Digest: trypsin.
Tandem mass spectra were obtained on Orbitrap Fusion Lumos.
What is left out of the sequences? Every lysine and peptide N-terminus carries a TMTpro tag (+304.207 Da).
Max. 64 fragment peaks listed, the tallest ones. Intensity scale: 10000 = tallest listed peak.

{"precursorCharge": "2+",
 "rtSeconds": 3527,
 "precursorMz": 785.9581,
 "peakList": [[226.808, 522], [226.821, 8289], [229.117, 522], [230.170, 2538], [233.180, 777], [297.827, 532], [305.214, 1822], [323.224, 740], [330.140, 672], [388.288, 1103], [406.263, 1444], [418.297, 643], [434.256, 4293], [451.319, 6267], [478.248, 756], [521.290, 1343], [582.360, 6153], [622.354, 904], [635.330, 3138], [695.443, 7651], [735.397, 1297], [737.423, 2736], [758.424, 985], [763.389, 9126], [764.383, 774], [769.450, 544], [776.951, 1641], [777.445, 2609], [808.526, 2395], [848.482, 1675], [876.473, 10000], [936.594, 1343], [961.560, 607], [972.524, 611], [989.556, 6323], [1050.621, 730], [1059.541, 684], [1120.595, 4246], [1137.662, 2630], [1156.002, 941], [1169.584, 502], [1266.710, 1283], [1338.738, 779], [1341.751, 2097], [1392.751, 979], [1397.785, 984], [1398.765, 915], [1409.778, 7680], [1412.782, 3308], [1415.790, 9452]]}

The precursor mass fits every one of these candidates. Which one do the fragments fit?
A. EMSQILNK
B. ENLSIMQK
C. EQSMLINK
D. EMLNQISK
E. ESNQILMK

Option E, ESNQILMK. Count the b and y ions that match: 4 for A, 4 for B, 4 for C, 4 for D and 14 for E.

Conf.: high, 99%
Fragment matches:
y1 +K	451.319
y2 +M	582.360
y3 +L	695.443
y4 +I	808.526
y5 +Q	936.594
y6 +N	1050.621
y7 +S	1137.662
b1 +E	434.256
b2 +S	521.290
b3 +N	635.330
b4 +Q	763.389
b5 +I	876.473
b6 +L	989.556
b7 +M	1120.595
b6-NH3	972.524
a1	406.263
a4	735.397
a5	848.482
a6	961.560
precursor-H2O(2+)	776.951
precursor-NH3(2+)	777.445
internal-SNQ	330.140
whole tag	305.214